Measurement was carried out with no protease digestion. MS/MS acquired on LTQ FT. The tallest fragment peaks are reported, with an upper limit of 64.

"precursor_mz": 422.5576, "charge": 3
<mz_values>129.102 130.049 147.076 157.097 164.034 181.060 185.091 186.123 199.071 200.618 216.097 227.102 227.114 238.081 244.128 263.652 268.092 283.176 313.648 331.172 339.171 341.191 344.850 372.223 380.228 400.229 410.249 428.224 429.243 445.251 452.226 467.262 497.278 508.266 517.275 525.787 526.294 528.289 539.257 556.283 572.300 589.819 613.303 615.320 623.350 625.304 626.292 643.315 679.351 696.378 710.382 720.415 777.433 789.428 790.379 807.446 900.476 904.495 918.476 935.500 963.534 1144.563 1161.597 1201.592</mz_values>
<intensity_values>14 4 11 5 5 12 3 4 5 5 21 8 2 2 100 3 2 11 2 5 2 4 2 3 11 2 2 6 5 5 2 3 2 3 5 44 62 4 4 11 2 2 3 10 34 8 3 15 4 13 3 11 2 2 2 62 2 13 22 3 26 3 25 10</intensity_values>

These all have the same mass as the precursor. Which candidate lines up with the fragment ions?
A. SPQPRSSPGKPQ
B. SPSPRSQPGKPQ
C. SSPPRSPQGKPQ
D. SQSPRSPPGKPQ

Chosen: D (SQSPRSPPGKPQ).

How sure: fairly confident
Matched peaks: 130.049: y1-NH3, 147.076: y1, 157.097: internal SP-CO, 185.091: internal SP, 186.123: internal GK, 199.071: b2-NH3, 216.097: b2, 227.102: y2-NH3, 244.128: y2, 263.652: y5++, 283.176: internal PGK, 313.648: b6-NH3++, 341.191: internal SPR, 372.223: y3, 380.228: internal PPGK, 428.224: internal SPRS, 429.243: y4, 517.275: y10-NH3++, 525.787: y10++, 526.294: y5, 528.289: a5, 539.257: b5-NH3, 556.283: b5, 589.819: y11++, 615.320: a6, 623.350: y6, 625.304: b6-H2O, 626.292: b6-NH3, 643.315: b6, 710.382: y7, 963.534: y9, 1161.597: y11-NH3